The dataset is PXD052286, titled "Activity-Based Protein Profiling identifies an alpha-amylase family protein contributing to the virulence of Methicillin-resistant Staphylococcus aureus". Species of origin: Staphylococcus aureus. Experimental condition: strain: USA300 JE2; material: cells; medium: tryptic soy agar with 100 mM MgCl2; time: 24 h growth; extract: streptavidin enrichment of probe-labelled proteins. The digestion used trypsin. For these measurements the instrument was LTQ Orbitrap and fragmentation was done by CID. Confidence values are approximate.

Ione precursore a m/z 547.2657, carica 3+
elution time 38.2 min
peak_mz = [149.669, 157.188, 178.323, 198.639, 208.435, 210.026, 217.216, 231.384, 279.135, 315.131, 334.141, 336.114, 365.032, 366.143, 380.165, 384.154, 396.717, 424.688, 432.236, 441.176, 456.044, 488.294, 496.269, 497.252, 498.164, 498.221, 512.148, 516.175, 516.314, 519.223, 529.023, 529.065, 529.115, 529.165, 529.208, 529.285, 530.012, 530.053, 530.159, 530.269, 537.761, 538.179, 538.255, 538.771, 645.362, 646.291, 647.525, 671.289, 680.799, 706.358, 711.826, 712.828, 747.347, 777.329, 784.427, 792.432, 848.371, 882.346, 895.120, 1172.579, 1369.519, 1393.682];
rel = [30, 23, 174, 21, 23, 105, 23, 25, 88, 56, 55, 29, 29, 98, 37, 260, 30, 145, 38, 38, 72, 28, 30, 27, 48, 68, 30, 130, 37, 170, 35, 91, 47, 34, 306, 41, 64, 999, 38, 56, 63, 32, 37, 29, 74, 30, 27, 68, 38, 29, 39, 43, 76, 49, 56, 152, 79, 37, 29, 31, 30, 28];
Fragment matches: 396.717 [y7++] | 432.236 [y8++] | 516.314 [y5] | 645.362 [y6] | 646.291 [b6] | 777.329 [b7] | 792.432 [y7] | 848.371 [b8]
ID: VC[+57.0215]DVATMAFENAIAK, 90%
Formula: C70H114N18O23S2
Monoisotopic mass: 1638.7746 Da
Mass error: +0.4 ppm
Intensity explained: 10%
Backbone bonds with an ion: 5 of 14
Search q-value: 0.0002
Protein match: Methionine aminopeptidase (map, P0A078)
Residues: 122-136
Organism: Staphylococcus aureus
Neutral mass: 1638.775 Da
Order taken from the database: V1-T6, N11-K15